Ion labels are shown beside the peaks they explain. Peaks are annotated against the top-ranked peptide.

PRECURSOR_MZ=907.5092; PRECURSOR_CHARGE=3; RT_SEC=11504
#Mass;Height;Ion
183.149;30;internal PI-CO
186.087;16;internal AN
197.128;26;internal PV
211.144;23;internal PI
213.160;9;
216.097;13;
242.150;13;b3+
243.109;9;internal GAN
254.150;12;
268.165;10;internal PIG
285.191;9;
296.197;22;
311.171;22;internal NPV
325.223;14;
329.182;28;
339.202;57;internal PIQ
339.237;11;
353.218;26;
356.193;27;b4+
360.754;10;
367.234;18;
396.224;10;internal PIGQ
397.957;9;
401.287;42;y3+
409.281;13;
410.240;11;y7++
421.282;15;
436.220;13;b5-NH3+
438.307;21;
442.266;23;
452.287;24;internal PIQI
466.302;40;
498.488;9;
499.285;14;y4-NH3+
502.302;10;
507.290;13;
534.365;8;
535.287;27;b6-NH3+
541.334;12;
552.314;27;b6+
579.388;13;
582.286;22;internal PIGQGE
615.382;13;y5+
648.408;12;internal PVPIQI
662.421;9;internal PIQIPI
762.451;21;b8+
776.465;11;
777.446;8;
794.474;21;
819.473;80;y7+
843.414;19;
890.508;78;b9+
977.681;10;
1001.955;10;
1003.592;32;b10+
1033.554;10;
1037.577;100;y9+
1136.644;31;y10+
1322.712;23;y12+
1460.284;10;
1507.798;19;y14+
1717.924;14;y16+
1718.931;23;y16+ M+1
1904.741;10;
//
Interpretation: LGANPVPIQIPIGQGEVFAGFVDLIR - 0.99
Formula: C127H202N32O34
Theoretical neutral mass: 2719.5061 Da
Mass error: -0.1 ppm
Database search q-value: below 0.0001
From protein: Elongation factor G (fusA-1, Q8KAG9)
Position in protein: 164-189

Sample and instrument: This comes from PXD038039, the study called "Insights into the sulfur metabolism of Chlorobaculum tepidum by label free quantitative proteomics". The sample analysed here came from Chlorobaculum tepidum TLS. Experimental condition: material: whole cell lysate; time: 20 hours post incubation. The protease here was trypsin. Fragmentation = HCD.